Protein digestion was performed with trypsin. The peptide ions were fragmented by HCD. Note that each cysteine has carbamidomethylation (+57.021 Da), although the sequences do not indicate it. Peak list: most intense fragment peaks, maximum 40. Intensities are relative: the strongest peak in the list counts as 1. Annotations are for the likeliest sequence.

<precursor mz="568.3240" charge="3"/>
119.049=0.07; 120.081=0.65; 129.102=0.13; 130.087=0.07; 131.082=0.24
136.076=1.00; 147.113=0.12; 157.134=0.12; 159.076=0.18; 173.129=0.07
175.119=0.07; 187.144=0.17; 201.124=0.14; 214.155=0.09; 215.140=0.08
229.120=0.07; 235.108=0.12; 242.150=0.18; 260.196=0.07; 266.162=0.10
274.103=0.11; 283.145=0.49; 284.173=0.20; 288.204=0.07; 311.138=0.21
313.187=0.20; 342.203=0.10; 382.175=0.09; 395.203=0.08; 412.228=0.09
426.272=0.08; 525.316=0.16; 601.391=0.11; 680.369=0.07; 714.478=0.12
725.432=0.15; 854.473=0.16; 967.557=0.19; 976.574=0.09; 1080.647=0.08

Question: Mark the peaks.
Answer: imm(F) (120.081); y1-H2O (129.102); y1-NH3 (130.087); imm(Y) (136.076); y1 (147.113); int(TV-CO) (173.129); int(TV) (201.124); int(LQ-CO) (214.155); int(LQ) (242.150); y2-H2O (266.162); a2 (283.145); y2 (284.173); b2 (311.138); int(ALQ) (313.187); b3 (382.175); y3-NH3 (395.203); y3 (412.228); int(ALQI) (426.272); y4 (525.316); y6 (725.432); y7 (854.473); y8 (967.557); y9 (1080.647)

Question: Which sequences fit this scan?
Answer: {"YFALQILETVIQHK": 0.99}
Apparently also in the isolation window: SADFLLDLLK (2+, m/z 567.83): b2 (159.076); y2 (260.196); b3 (274.103); y5 (601.391); y6 (714.478); y8 (976.574)